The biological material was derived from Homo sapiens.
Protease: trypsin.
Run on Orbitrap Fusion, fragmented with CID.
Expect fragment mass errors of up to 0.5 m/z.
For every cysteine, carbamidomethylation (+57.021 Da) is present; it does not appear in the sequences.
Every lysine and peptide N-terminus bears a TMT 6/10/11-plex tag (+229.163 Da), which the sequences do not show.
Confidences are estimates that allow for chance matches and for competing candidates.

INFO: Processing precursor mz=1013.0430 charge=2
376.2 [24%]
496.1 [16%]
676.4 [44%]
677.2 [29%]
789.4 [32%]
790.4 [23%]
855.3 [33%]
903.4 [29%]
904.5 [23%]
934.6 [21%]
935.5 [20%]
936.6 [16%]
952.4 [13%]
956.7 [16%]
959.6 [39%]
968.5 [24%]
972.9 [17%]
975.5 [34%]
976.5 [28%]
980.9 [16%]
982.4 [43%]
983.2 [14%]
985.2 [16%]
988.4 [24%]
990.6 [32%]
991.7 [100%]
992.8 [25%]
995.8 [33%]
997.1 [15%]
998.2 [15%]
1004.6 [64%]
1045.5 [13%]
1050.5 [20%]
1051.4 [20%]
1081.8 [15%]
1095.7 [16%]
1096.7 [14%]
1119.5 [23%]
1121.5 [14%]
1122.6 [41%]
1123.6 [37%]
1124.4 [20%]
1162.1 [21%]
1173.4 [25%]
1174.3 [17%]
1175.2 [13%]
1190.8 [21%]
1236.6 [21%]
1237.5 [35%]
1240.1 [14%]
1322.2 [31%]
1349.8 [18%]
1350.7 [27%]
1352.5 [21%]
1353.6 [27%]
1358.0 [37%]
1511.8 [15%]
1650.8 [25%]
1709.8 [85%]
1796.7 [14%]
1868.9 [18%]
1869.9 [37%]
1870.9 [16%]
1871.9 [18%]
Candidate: SPTGTTEFWLGNEK (confidence 0.99)
Theoretical neutral mass: 2024.0621 Da
Matched intensity: 18%
Backbone bonds with an ion: 6 of 13
Protein: Fibrinogen gamma chain (FGG, P02679)
Location: 245-258
Interpreted peaks:
376.2 [24%] [y1]
496.1 [16%] [?]
676.4 [44%] [y4]
677.2 [29%] [?]
789.4 [32%] [y5]
790.4 [23%] [?]
855.3 [33%] [y13^2]
903.4 [29%] [b7]
904.5 [23%] [?]
934.6 [21%] [?]
935.5 [20%] [?]
936.6 [16%] [?]
952.4 [13%] [?]
956.7 [16%] [?]
959.6 [39%] [?]
968.5 [24%] [?]
972.9 [17%] [?]
975.5 [34%] [y6]
976.5 [28%] [?]
980.9 [16%] [?]
982.4 [43%] [?]
983.2 [14%] [?]
985.2 [16%] [?]
988.4 [24%] [?]
990.6 [32%] [?]
991.7 [100%] [?]
992.8 [25%] [?]
995.8 [33%] [?]
997.1 [15%] [?]
998.2 [15%] [?]
1004.6 [64%] [?]
1045.5 [13%] [?]
1050.5 [20%] [b8]
1051.4 [20%] [?]
1081.8 [15%] [?]
1095.7 [16%] [?]
1096.7 [14%] [?]
1119.5 [23%] [?]
1121.5 [14%] [?]
1122.6 [41%] [y7]
1123.6 [37%] [?]
1124.4 [20%] [?]
1162.1 [21%] [?]
1173.4 [25%] [?]
1174.3 [17%] [?]
1175.2 [13%] [?]
1190.8 [21%] [?]
1236.6 [21%] [b9]
1237.5 [35%] [?]
1240.1 [14%] [?]
1322.2 [31%] [?]
1349.8 [18%] [b10]
1350.7 [27%] [?]
1352.5 [21%] [?]
1353.6 [27%] [?]
1358.0 [37%] [?]
1511.8 [15%] [?]
1650.8 [25%] [?]
1709.8 [85%] [?]
1796.7 [14%] [?]
1868.9 [18%] [?]
1869.9 [37%] [?]
1870.9 [16%] [?]
1871.9 [18%] [?]